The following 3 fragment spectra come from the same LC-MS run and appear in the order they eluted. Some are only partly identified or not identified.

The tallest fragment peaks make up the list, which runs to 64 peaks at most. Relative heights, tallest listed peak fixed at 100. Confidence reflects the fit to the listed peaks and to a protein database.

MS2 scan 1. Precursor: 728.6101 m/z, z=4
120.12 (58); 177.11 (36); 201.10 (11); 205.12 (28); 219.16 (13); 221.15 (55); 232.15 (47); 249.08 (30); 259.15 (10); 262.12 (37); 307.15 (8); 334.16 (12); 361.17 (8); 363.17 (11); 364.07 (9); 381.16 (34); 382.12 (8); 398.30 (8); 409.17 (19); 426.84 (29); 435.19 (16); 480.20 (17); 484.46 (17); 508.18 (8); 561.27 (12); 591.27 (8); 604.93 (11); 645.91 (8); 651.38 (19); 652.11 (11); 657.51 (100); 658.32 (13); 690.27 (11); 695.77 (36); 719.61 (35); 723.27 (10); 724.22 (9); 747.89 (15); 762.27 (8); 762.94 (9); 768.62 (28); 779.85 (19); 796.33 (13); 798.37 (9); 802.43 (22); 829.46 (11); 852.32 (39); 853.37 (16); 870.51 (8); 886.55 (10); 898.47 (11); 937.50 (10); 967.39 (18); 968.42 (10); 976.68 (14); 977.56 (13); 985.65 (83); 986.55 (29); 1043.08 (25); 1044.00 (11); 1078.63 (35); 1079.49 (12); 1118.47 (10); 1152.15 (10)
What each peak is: none made
Best candidate: no reliable match

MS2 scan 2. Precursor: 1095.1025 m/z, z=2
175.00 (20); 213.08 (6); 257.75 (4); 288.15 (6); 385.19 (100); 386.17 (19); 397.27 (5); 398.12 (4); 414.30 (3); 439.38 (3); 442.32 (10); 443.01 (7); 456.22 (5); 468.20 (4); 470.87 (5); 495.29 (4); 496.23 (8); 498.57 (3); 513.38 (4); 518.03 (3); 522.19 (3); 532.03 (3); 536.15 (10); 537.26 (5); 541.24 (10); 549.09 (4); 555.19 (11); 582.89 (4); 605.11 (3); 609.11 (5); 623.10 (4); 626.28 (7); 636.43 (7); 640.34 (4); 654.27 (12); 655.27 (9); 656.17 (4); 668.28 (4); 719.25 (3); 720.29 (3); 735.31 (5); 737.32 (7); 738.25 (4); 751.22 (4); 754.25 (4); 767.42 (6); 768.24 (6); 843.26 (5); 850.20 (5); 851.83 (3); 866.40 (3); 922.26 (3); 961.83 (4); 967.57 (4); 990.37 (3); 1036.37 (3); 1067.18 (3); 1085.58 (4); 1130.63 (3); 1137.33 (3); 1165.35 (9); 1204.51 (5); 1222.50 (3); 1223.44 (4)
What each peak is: none made
Best candidate: none found

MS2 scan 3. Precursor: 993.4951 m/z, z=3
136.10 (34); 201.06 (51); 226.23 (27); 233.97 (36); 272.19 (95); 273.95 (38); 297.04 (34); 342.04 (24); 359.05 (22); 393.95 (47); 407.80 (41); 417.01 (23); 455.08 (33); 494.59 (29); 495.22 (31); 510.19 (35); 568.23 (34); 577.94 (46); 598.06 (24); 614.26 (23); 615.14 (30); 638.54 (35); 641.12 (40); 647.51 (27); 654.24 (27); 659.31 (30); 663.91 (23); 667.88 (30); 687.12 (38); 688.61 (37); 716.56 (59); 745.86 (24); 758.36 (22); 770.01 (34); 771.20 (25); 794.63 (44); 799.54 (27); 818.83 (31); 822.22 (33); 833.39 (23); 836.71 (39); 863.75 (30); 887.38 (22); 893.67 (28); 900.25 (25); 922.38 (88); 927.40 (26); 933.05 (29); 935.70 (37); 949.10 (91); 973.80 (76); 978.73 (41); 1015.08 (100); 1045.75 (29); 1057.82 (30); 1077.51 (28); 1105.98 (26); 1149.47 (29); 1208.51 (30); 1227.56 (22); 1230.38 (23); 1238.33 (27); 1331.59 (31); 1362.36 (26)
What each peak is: none made
Best candidate: no peptide assigned

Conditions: The study's record names Drosophila melanogaster and Homo sapiens. Sample details: strain: S2. Enzyme: trypsin. Instrument | Orbitrap Fusion. Fragment masses are of low resolution, good to about 0.5 m/z.